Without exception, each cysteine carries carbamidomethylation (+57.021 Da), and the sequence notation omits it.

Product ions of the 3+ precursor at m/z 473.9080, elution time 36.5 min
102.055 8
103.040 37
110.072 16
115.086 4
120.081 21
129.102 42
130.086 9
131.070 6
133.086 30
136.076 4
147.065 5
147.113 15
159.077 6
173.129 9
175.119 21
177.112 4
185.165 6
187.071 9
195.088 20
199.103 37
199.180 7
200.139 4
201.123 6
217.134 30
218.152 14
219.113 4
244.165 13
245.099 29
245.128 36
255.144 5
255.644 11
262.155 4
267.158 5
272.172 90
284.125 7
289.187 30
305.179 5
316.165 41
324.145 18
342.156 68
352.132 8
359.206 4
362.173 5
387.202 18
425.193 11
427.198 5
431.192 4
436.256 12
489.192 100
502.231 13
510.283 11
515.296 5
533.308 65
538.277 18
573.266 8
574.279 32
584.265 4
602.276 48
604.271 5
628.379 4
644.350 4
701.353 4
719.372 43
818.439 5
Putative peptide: HGFM(ox)LVGEPFAAK [99%]
Mods: oxidation on M4; Elemental formula: C66H98N16O17S; Monoisotopic mass: 1418.7017 Da; Species: Homo sapiens; Precursor neutral mass: 1418.702 Da; Order not shown by the fragments: H1-G2, G7-E8
Marked peaks:
102.055 8 E immonium
103.040 37 unknown
110.072 16 H immonium
115.086 4 unknown
120.081 21 F immonium
129.102 42 y1-H2O+
130.086 9 y1-NH3+
131.070 6 unknown
133.086 30 unknown
136.076 4 unknown
147.065 5 unknown
147.113 15 y1+
159.077 6 internal-GE-CO
173.129 9 unknown
175.119 21 unknown
177.112 4 unknown
185.165 6 unknown
187.071 9 internal-GE
195.088 20 b2+
199.103 37 unknown
199.180 7 unknown
200.139 4 y2-H2O+
201.123 6 y2-NH3+
217.134 30 internal-PF-CO
218.152 14 y2+
219.113 4 internal-FA
244.165 13 unknown
245.099 29 b4++
245.128 36 internal-PF
255.144 5 unknown
255.644 11 unknown
262.155 4 unknown
267.158 5 y5++
272.172 90 unknown
284.125 7 internal-GEP
289.187 30 y3+
305.179 5 unknown
316.165 41 internal-PFA
324.145 18 b3-H2O+
342.156 68 b3+
352.132 8 internal-GFM(ox)
359.206 4 unknown
362.173 5 unknown
387.202 18 internal-PFAA
425.193 11 b4-CH4SO+
427.198 5 unknown
431.192 4 internal-GEPF
436.256 12 y4+
489.192 100 b4+
502.231 13 unknown
510.283 11 unknown
515.296 5 unknown
533.308 65 y5+
538.277 18 b5-CH4SO+
573.266 8 unknown
574.279 32 a5+
584.265 4 b5-H2O+
602.276 48 b5+
604.271 5 unknown
628.379 4 unknown
644.350 4 unknown
701.353 4 unknown
719.372 43 y7+
818.439 5 y8+

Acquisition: Source species: Homo sapiens. Recorded for this sample: material: ejaculated spermatozoa. Enzyme used for proteolysis: trypsin. Tandem mass spectra were obtained by HCD.